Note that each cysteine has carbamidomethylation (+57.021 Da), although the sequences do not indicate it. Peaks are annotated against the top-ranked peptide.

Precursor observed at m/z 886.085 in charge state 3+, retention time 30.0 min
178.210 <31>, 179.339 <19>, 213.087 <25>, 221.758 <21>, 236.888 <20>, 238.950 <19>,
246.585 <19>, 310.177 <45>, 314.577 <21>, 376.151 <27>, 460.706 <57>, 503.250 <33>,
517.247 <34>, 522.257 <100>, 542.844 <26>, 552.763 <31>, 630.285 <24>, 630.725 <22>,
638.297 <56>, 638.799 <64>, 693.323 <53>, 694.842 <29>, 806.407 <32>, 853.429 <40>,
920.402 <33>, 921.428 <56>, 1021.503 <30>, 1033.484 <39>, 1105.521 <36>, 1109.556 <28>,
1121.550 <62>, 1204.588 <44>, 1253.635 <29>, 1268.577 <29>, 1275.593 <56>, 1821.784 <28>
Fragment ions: 310.177: y2, 522.257: y4, 693.323: y6, 806.407: y7, 921.428: y8, 1121.550: y10, 1268.577: y11, 920.402: b8, 460.706: b8++, 1033.484: b9, 517.247: b9++, 552.763: b10++, 1275.593: b12, 638.297: b12++, 694.842: b13++, 1204.588: y11-CH4SO, 213.087: int. PD, 376.151: int. PDY, 638.799: b12++ iso1
Candidates:
#1 YPEHAHANLAGNIM[+15.9949]TVDIGNPDYK: 0.90
Mods: oxidation on M14
Protein match: YD repeat protein (Fjoh_0606, A5FMC0)
Residues the ladder does not order: Y1-N8, G11-N12, T15-V16, G19-N20, P21-D22, Y23-K24

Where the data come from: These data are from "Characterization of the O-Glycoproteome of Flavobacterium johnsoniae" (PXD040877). The sample is from Flavobacterium johnsoniae UW101. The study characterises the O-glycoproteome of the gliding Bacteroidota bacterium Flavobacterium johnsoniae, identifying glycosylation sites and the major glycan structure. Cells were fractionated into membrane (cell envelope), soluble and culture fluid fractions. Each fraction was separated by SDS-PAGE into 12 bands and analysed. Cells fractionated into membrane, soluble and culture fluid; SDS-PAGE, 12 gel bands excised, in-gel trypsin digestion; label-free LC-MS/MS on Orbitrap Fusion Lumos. Sample details: strain: UW101; extract: SDS-PAGE gel bands, trypsin digest. Cleaved with trypsin. The mass spectrometer was Orbitrap Fusion Lumos.